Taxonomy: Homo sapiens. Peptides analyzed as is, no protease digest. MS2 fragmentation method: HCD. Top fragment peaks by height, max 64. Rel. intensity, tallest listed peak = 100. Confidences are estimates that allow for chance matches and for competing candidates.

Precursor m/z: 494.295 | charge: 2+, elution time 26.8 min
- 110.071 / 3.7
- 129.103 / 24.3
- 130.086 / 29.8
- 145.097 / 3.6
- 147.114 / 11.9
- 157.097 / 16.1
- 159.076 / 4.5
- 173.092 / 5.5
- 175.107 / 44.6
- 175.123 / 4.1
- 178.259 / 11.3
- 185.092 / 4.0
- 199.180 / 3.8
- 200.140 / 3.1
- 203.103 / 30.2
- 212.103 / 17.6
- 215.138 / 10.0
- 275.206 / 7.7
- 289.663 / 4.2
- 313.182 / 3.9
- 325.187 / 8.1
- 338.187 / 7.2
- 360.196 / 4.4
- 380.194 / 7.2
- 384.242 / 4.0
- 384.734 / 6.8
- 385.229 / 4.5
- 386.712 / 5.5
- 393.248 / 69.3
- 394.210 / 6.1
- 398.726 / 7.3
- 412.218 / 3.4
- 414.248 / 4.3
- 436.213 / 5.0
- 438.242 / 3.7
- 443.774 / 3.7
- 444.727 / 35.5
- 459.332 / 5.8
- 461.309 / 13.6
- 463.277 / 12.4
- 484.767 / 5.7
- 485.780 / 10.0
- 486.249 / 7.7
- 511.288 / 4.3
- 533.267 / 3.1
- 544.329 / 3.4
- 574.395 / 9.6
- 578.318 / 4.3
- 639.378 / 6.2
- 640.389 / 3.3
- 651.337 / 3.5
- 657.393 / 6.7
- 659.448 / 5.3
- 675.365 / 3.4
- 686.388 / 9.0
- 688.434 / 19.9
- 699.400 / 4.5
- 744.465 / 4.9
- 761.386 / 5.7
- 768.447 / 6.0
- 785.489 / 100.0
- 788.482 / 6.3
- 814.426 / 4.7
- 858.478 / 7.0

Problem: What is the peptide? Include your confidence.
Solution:
  TTPNISVKK (0.99)

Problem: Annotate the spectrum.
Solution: 147.114 (y1), 275.206 (y2), 461.309 (y4), 574.395 (y5), 688.434 (y6), 785.489 (y7), 393.248 (y7^2), 443.774 (y8^2), 203.103 (b2), 129.103 (y1-18), 130.086 (y1-17), 384.242 (y7-18^2), 384.734 (y7-17^2), 185.092 (b2-18), 175.107 (a2), 485.780 (precursor-17^2), 212.103 (PN internal), 325.187 (PNI internal), 412.218 (PNIS internal), 511.288 (PNISV internal)

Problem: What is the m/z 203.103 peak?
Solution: The m/z 203.103 peak is b2, meaning the first 2 residues (TT), charge 1+.

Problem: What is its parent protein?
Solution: ETS-related transcription factor Elf-1 (ELF1, P32519), residues 190 to 198.